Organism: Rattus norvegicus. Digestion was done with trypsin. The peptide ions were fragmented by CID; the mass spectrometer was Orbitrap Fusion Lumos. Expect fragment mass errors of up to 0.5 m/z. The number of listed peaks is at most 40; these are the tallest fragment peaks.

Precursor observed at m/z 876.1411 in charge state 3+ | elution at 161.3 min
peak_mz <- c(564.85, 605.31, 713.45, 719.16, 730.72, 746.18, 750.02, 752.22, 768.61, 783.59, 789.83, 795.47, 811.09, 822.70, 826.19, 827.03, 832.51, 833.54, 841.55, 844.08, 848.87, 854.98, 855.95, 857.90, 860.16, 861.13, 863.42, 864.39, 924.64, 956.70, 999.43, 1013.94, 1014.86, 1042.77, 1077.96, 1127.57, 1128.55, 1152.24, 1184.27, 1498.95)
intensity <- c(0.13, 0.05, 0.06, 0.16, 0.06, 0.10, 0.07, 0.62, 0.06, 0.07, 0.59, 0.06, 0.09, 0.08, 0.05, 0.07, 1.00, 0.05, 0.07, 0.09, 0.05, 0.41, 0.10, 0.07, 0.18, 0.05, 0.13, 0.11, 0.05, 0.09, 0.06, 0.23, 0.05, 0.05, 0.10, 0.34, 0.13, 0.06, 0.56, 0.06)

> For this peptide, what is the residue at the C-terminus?
L/I (leucine or isoleucine).

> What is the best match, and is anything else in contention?
- (+229.16)-LM(+15.99)DHVGTEPSIK(+229.16)EDQVIQL, 0.99

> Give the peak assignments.
b8²⁺ = 564.85, b3 = 605.31, b15³⁺ = 719.16, b16-H2O³⁺ = 746.18, y11²⁺ = 750.02, b16³⁺ = 752.22, b17³⁺ = 789.83, b18³⁺ = 832.51, b5 = 841.55, b13²⁺ = 956.70, b7 = 999.43, b14²⁺ = 1013.94, b15²⁺ = 1077.96, b16²⁺ = 1127.57, b17²⁺ = 1184.27, y11 = 1498.95

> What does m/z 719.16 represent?
The peak at m/z 719.16 is assigned to b15³⁺, which represents the first 15 residues (LMDHVGTEPSIKEDQ), charge 3+.

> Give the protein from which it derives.
Dolichyl-diphosphooligosaccharide--protein glycosyltransferase subunit 2 (Rpn2, P25235), residues 218 to 236.